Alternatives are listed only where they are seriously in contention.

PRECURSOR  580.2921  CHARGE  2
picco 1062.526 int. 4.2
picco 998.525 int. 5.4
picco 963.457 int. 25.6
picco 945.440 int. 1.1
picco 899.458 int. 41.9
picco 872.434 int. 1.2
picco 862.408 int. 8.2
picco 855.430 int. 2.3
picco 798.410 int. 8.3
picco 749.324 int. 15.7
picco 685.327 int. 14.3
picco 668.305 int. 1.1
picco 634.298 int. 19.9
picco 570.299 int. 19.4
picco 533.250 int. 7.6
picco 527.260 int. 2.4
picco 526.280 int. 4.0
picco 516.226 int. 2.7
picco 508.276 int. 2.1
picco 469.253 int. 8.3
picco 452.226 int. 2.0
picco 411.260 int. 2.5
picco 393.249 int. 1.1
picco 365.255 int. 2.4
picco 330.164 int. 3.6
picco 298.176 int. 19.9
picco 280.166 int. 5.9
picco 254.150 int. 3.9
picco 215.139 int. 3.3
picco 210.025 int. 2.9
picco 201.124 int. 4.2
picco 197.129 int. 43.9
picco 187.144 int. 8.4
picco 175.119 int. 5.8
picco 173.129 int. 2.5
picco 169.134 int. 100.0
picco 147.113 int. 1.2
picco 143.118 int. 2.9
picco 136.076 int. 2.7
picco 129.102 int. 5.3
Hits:
- PVTLDTPM(+15.99)NR (very high)
Mods: oxidation on M8
Monoisotopic mass: 1158.5703 Da
Error: -0.6 ppm
Explained intensity: 92%
Taxon: Homo sapiens
Observed mass: 1158.570 Da
Stretches of unproven order: P7-N9
Peaks accounted for:
- a(2), 169.134
- int. VT-CO, 173.129
- y(1), 175.119
- int. TL-CO, 187.144
- b(2), 197.129
- int. VT, 201.124
- int. TL, 215.139
- b(3)-H2O, 280.166
- b(3), 298.176
- int. TLD, 330.164
- b(4)-H2O, 393.249
- b(4), 411.260
- y(4)-CH4SO, 469.253
- b(5)-H2O, 508.276
- y(4)-NH3, 516.226
- y(4), 533.250
- y(5)-CH4SO, 570.299
- y(5), 634.298
- y(6)-CH4SO, 685.327
- y(6), 749.324
- y(7)-CH4SO, 798.410
- y(7), 862.408
- y(8)-CH4SO, 899.458
- y(8)-H2O, 945.440
- y(8), 963.457
- y(9)-CH4SO, 998.525
- y(9), 1062.526

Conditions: The biological source of the sample is Homo sapiens. Recorded for this sample: run type: fraction series; material: post-mortem brain tissue; clinical group: dementia; fraction: ERLIC fraction 06. Fragmentation type: HCD.